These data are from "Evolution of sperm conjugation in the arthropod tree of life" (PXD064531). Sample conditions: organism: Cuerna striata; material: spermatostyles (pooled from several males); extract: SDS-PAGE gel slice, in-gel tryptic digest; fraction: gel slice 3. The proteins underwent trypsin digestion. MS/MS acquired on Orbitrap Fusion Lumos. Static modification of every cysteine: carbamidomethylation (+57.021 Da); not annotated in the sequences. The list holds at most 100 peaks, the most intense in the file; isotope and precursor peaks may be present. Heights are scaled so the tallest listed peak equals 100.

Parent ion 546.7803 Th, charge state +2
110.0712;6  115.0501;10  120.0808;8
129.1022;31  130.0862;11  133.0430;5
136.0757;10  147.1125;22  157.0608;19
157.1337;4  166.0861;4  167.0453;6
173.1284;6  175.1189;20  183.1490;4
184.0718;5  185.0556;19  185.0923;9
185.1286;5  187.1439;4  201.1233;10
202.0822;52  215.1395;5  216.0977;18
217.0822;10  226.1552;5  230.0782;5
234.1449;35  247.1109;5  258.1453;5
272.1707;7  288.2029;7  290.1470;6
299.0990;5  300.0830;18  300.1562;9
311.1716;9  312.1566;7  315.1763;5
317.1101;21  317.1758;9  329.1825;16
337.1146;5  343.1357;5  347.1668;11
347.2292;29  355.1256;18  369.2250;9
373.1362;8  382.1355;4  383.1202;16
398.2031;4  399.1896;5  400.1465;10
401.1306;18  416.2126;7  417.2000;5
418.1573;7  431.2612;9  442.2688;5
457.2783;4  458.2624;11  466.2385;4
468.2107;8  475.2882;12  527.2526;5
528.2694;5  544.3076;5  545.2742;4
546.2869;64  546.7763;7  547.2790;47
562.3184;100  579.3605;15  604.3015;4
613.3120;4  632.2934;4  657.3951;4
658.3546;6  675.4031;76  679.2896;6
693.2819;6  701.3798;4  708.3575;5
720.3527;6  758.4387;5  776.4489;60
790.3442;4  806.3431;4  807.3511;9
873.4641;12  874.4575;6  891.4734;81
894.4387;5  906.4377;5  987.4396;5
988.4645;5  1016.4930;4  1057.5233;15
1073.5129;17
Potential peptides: {"SNDTLSQLSK": "99%"}
Mods: none; Molecular formula: C44H77N13O19; Precursor error: +0.2 ppm; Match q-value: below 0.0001; Protein match: Uncharacterized protein (g.23544, A0A1B6FAE7); Residues: 54-63; Observed mass: 1091.546 Da
Ion assignments: 129.1022: y1-H2O; 130.0862: y1-NH3; 147.1125: y1; 173.1284: internal-LS-CO; 184.0718: b2-H2O; 185.0556: b2-NH3; 187.1439: internal-TL-CO; 201.1233: internal-LS; 202.0822: b2; 215.1395: internal-TL; 216.0977: internal-SQ; 217.0822: internal-DT; 230.0782: internal-ND; 234.1449: y2; 299.0990: b3-H2O; 300.0830: b3-NH3; 311.1716: internal-LSQ-H2O; 317.1101: b3; 329.1825: internal-LSQ; 347.2292: y3; 400.1465: b4-H2O; 401.1306: b4-NH3; 416.2126: internal-SQLS; 417.2000: internal-DTLS; 418.1573: b4; 442.2688: internal-LSQL; 457.2783: y4-H2O; 458.2624: y4-NH3; 475.2882: y4; 544.3076: y5-H2O; 546.7763: precursor²⁺; 562.3184: y5; 657.3951: y6-H2O; 675.4031: y6; 758.4387: y7-H2O; 776.4489: y7; 873.4641: y8-H2O; 891.4734: y8